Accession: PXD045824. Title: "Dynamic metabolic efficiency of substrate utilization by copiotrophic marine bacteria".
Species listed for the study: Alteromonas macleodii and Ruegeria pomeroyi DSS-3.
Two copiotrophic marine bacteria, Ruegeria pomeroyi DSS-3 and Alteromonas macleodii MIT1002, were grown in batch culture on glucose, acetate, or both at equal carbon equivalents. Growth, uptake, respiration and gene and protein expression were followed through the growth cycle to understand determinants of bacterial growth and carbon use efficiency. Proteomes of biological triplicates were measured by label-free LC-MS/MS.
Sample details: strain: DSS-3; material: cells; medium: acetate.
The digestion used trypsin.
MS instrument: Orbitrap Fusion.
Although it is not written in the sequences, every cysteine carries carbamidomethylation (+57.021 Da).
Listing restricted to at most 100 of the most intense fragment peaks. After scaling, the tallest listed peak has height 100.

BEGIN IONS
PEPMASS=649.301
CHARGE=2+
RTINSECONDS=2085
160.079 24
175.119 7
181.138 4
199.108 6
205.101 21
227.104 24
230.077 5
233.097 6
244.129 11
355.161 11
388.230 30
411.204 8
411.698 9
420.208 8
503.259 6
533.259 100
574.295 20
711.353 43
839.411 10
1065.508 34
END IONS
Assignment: MTPEQHADAAAR
Probability: 99%
Mods: none
Elemental formula: C52H84N18O19S
Monoisotopic mass: 1296.5881 Da
From protein: 2-oxo-hepta-3-ene-1,7-dioic acid hydratase, putative (SPOA0024, Q5LLJ4)
Organism: Ruegeria pomeroyi
Annotated peaks: 175.119 y1, 388.230 y4, 503.259 y5, 574.295 y6, 711.353 y7, 839.411 y8, 420.208 y8^2+, 1065.508 y10, 533.259 y10^2+, 233.097 b2, 411.204 y8-H2O^2+, 411.698 y8-NH3^2+, 205.101 a2, 199.108 int(TP), 227.104 int(PE), 355.161 int(PEQ)